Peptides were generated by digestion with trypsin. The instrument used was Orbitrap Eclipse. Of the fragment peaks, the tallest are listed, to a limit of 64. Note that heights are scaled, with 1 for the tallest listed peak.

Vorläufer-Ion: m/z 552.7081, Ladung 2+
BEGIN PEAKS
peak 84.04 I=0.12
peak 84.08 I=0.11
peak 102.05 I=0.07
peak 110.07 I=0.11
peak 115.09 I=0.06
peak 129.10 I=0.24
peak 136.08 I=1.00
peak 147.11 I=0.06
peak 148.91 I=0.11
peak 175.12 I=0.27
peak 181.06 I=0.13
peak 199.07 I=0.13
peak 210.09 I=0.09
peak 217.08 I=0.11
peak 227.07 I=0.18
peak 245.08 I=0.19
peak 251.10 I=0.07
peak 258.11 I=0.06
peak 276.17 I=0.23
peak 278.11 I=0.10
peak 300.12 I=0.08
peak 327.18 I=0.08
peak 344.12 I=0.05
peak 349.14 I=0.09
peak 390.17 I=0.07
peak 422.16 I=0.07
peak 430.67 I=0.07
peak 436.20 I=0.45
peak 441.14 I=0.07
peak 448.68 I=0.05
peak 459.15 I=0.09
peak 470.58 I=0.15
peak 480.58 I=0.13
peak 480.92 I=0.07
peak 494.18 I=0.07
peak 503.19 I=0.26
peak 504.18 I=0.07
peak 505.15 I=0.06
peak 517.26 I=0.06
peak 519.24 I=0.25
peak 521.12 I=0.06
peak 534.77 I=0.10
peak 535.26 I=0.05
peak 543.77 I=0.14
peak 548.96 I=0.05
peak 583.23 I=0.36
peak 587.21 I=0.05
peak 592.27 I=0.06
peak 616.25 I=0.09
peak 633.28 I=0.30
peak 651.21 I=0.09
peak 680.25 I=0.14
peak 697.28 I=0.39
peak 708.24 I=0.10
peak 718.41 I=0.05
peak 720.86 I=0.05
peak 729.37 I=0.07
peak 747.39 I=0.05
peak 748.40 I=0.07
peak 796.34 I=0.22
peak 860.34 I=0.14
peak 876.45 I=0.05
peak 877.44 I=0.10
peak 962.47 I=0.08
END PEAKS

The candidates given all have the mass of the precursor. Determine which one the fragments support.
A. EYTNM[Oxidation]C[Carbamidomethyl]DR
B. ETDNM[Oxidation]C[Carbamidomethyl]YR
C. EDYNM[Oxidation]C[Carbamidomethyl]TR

C, i.e. EDYNM[Oxidation]C[Carbamidomethyl]TR. Matched b and y ions stand at 1 for A, 1 for B and 9 for C.

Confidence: confident, 99%
Fragment ions: 84.04 E-H2O immonium, 102.05 a1, 136.08 Y immonium, 175.12 y1, 217.08 a2, 227.07 b2-H2O, 245.08 b2, 276.17 y2, 278.11 int YN, 349.14 y5^2, 422.16 y6-NH3^2, 430.67 y6^2, 436.20 y3, 504.18 b4-H2O, 505.15 b4-NH3, 519.24 y4-CH4SO, 583.23 y4, 633.28 y5-CH4SO, 680.25 y5-NH3, 697.28 y5, 796.34 y6-CH4SO, 860.34 y6